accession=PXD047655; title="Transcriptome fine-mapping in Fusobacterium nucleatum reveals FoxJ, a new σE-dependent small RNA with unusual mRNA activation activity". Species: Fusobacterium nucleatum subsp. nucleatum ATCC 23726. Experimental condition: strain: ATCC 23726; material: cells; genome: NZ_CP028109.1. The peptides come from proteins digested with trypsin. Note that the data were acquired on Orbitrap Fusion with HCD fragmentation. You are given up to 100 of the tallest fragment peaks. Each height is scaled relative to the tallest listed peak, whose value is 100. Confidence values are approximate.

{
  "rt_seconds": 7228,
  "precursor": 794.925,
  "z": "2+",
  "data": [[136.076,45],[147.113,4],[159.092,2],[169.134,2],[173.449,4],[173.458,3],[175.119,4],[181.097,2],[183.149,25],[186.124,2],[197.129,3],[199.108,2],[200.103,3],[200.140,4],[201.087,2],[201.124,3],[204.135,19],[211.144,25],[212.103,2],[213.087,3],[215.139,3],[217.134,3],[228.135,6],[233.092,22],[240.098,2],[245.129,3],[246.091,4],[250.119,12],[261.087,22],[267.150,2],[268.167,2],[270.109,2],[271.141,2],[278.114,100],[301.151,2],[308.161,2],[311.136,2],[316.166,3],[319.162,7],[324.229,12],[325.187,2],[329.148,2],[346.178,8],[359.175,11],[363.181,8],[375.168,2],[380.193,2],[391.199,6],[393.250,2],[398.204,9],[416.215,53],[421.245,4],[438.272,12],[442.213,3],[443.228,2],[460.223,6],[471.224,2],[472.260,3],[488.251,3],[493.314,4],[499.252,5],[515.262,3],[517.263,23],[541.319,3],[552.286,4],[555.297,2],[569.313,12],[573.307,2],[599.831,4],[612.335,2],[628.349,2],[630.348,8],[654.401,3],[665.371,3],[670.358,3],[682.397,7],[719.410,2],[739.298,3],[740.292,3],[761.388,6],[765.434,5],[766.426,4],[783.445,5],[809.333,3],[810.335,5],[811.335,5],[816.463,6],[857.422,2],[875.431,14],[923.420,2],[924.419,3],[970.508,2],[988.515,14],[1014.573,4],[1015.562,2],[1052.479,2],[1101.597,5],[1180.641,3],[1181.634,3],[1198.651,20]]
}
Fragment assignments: 147.113 = y1; 204.135 = y2; 319.162 = y3; 416.215 = y4; 517.263 = y5; 630.348 = y6; 761.388 = y7; 875.431 = y8; 988.515 = y9; 1101.597 = y10; 1198.651 = y11; 599.831 = y11^2; 278.114 = b2; 391.199 = b3; 488.251 = b4; 186.124 = y2-H2O; 301.151 = y3-H2O; 398.204 = y4-H2O; 499.252 = y5-H2O; 612.335 = y6-H2O; 857.422 = y8-H2O; 970.508 = y9-H2O; 1180.641 = y11-H2O; 1181.634 = y11-NH3; 261.087 = b2-NH3; 471.224 = b4-NH3; 250.119 = a2; 181.097 = internal-TP-H2O; 183.149 = internal-LP-CO; 197.129 = internal-LT-H2O; 199.108 = internal-TP; 200.140 = internal-NL-CO; 211.144 = internal-LP; 213.087 = internal-PD; 215.139 = internal-LT; 228.135 = internal-NL; 246.091 = internal-NM; 270.109 = internal-PDG; 324.229 = internal-LPI; 325.187 = internal-NLP; 346.178 = internal-MLT; 359.175 = internal-INM; 438.272 = internal-NLPI; 460.223 = internal-NMLT; 472.260 = internal-IINM; 569.313 = internal-PIINM; 682.397 = internal-PIINML; 136.076 = Y immonium
Likeliest peptide: YNLPIINMLTPDGK
Match confidence: confident, 99%
Alternative assignments: none found
Chemical formula: C72H117N17O21S
Explained intensity: 75%
Cleavages seen: 12 of 13
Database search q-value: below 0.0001
Protein match: Valine--tRNA ligase (valS, Q8RHK3)
Residues: 289-302
Protein's organism: Fusobacterium nucleatum
Observed mass: 1587.835 Da
Order not fixed by the main ion series: Y1-N2